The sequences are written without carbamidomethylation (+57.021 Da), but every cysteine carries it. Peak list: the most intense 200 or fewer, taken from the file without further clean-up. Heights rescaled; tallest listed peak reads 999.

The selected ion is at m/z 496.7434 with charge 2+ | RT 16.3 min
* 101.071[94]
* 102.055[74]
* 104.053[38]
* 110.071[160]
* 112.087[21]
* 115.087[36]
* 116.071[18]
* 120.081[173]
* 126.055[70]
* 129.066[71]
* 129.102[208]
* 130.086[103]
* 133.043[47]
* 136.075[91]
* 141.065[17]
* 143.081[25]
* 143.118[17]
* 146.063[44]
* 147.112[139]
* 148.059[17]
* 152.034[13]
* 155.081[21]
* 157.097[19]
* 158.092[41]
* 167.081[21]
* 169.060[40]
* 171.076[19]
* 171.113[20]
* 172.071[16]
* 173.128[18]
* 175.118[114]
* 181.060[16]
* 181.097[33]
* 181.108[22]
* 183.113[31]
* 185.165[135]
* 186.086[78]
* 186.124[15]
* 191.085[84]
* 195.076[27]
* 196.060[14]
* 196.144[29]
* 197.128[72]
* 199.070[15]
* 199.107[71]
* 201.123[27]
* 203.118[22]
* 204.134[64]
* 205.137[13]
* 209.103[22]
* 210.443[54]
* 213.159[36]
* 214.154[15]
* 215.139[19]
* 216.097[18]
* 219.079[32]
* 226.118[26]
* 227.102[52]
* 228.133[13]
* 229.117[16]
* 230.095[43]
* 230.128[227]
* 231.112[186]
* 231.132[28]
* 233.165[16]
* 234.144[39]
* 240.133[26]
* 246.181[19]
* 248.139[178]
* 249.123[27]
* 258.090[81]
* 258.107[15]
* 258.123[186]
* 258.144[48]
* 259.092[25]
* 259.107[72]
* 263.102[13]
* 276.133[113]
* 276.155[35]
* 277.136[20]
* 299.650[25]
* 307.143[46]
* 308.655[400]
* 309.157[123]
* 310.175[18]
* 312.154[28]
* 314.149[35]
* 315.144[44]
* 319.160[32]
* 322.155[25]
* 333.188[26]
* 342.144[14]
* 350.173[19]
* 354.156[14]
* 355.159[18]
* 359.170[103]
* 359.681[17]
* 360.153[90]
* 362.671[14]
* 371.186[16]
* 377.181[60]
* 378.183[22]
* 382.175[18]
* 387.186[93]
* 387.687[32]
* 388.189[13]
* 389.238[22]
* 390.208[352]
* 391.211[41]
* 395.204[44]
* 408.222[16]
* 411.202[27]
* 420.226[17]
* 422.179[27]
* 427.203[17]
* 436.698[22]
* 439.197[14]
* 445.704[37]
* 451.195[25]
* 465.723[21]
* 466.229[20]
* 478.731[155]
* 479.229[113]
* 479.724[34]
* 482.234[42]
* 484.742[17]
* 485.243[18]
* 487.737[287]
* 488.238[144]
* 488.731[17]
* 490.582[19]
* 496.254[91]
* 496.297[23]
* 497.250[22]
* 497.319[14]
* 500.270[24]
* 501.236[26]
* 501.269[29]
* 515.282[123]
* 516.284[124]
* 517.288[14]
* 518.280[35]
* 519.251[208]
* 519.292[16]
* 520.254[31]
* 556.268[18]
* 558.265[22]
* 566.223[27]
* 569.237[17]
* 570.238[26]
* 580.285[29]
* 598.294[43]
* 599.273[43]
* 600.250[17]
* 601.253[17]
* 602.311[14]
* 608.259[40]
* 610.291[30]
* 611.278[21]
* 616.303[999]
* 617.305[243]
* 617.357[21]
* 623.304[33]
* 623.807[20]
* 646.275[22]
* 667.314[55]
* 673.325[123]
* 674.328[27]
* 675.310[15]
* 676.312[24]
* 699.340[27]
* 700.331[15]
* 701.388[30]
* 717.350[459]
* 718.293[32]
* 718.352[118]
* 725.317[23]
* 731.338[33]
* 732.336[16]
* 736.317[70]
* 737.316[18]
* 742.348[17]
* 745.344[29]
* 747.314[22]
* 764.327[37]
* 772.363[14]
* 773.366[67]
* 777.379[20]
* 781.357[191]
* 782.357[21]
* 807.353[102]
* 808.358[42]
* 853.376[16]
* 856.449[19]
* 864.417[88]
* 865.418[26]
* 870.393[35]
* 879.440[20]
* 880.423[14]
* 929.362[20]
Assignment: QFTPEGGTR
Assignment confidence: near certain
Modifications: none
Chemical formula: C42H65N13O15
Calculated mass: 991.4723 Da
Precursor error: -0.1 ppm
Matched intensity: 48%
Bonds covered: 7 of 8
Precursor neutral mass: 991.472 Da
Order not shown by the fragments: G7-T8
Ion assignments:
mz,ion
101.07,a1
102.06,imm E
112.09,imm R-NH3
120.08,imm F
158.09,y1-NH3
171.11,internal TP-CO
175.12,y1
181.10,internal TP-H2O
199.11,internal TP
216.10,internal GGT
227.10,internal PE
231.11,internal FT-H2O
248.14,a2
249.12,internal FT
258.12,b2-H2O
259.11,b2-NH3
276.13,b2
277.14,b2 isotope
299.65,y6-H2O²⁺
308.66,y6²⁺
309.16,y6²⁺ isotope
333.19,y3
350.17,y7-H2O²⁺
359.17,b3-H2O
360.15,b3-NH3
377.18,b3
378.18,b3 isotope
390.21,y4
391.21,y4 isotope
487.74,parent-H2O²⁺
488.24,parent-H2O²⁺ isotope
501.24,y5-H2O
519.25,y5
520.25,y5 isotope
598.29,y6-H2O
599.27,y6-NH3
616.30,y6
617.31,y6 isotope
699.34,y7-H2O
700.33,y7-NH3
717.35,y7
718.35,y7 isotope
864.42,y8
865.42,y8 isotope
Likely co-fragmented peptide: LVNGGASYGR, charge 2, m/z 497.26; its peaks: b2 213.16, y3 395.20, y4 482.23, y6 610.29, y7 667.31, y8 781.36, y9 880.42

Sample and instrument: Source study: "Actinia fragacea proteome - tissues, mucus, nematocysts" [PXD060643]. Sample origin: Actinia fragacea. The sample: material: nematocysts; extract: SDT buffer protein extract, trypsin digest. Proteolysis: trypsin. What were the spectra measured on? Q Exactive HF.